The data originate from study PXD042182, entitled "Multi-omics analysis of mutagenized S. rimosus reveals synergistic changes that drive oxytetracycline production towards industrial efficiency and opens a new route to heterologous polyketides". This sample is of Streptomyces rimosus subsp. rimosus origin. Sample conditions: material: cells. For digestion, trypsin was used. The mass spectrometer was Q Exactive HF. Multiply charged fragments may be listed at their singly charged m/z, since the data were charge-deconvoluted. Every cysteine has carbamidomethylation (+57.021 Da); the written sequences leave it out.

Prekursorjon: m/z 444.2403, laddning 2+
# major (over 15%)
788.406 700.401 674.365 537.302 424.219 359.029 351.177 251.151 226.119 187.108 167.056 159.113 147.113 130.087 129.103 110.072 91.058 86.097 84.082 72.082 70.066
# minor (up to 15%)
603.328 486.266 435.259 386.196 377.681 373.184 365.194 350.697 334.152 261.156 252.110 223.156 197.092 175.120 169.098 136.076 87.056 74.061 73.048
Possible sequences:
* VNHLYNK - very high, 99%
Formula: C40H62N12O11
Calculated monoisotopic mass: 886.4661 Da
Precursor mass error: -0.1 ppm
Share of listed intensity explained: 57%
Cleavages seen: 6 of 6
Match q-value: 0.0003
Protein: 8-demethylnovobiocic acid synthase (novL2, A0ABY3YV07)
Position in protein: 86-92
Protein's organism: Streptomyces rimosus
Residues whose order the peaks leave open: none
Interpreted peaks: 72.082 immonium V | 84.082 immonium K-NH3 | 86.097 immonium L/I | 87.056 immonium N | 110.072 immonium H | 129.103 y(1)-H2O | 130.087 y(1)-NH3 | 136.076 immonium Y | 147.113 y(1) | 197.092 b(2)-NH3 | 261.156 y(2) | 334.152 b(3)-NH3 | 351.177 b(3) | 365.194 int. NHL | 386.196 y(6)-NH3++ | 424.219 y(3) | 537.302 y(4) | 674.365 y(5) | 788.406 y(6)